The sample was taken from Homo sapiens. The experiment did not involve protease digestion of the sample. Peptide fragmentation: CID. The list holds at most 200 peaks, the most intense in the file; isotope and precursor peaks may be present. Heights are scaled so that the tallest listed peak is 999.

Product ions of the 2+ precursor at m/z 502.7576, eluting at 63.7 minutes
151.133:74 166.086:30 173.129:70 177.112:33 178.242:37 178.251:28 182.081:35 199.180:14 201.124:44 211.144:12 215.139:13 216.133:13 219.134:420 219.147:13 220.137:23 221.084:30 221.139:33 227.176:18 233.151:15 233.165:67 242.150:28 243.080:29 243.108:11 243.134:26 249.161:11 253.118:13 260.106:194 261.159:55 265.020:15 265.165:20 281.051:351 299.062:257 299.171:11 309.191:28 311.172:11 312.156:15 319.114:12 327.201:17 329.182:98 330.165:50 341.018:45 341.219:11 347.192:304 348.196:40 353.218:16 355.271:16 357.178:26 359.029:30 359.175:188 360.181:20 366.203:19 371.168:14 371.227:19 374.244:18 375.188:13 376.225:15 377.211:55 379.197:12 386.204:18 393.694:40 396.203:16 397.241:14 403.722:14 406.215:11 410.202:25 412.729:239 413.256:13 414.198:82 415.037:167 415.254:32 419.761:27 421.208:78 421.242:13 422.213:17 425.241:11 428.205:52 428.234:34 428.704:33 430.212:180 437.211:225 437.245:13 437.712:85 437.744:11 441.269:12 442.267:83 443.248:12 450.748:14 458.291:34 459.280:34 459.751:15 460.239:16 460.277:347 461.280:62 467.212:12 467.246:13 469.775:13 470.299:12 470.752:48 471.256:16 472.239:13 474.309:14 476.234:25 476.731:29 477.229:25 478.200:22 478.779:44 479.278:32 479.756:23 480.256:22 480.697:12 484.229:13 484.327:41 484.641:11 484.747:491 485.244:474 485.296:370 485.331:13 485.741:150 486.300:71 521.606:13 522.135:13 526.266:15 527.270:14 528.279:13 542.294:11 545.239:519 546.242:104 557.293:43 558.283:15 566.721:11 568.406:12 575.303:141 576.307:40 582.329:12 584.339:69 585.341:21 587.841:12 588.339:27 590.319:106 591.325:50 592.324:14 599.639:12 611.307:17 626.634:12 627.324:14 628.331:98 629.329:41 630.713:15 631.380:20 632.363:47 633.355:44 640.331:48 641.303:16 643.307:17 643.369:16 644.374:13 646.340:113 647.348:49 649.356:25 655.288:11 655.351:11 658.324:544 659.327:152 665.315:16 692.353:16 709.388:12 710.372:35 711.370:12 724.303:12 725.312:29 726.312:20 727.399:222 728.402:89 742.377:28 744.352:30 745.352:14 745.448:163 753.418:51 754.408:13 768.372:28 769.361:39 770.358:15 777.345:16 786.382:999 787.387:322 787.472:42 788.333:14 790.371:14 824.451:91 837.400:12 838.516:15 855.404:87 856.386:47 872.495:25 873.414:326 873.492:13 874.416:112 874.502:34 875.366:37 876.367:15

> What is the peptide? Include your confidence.
1. MQVADLQSI, high, 99%

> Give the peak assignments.
* 219.13 = y2
* 347.19 = y3
* 460.28 = y4
* 575.30 = y5
* 646.34 = y6
* 260.11 = b2
* 359.18 = b3
* 430.21 = b4
* 545.24 = b5
* 658.32 = b6
* 786.38 = b7
* 873.41 = b8
* 201.12 = y2-H2O
* 329.18 = y3-H2O
* 330.17 = y3-NH3
* 442.27 = y4-H2O
* 443.25 = y4-NH3
* 557.29 = y5-H2O
* 558.28 = y5-NH3
* 628.33 = y6-H2O
* 727.40 = y7-H2O
* 243.08 = b2-NH3
* 641.30 = b6-NH3
* 768.37 = b7-H2O
* 769.36 = b7-NH3
* 855.40 = b8-H2O
* 856.39 = b8-NH3
* 242.15 = LQ internal
* 299.17 = QVA internal
* 357.18 = DLQ internal
* 414.20 = QVAD internal
* 220.14 = y2 13C
* 348.20 = y3 13C
* 360.18 = b3 13C
* 461.28 = y4 13C
* 546.24 = b5 13C
* 576.31 = y5 13C
* 629.33 = y6-H2O 13C
* 647.35 = y6 13C
* 659.33 = b6 13C
* 728.40 = y7-H2O 13C
* 770.36 = b7-NH3 13C
* 787.39 = b7 13C
* 874.42 = b8 13C

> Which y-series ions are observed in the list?
y2, y3, y4, y5 and y6.

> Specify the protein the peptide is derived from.
Transcription factor Sp1 (SP1, P08047), residues 770 to 778.

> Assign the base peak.
That peak, m/z 786.382, is b7: the first 7 residues (MQVADLQ), charge 1+.

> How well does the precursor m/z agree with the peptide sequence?
Expected m/z 502.7577; deviation -0.2 ppm.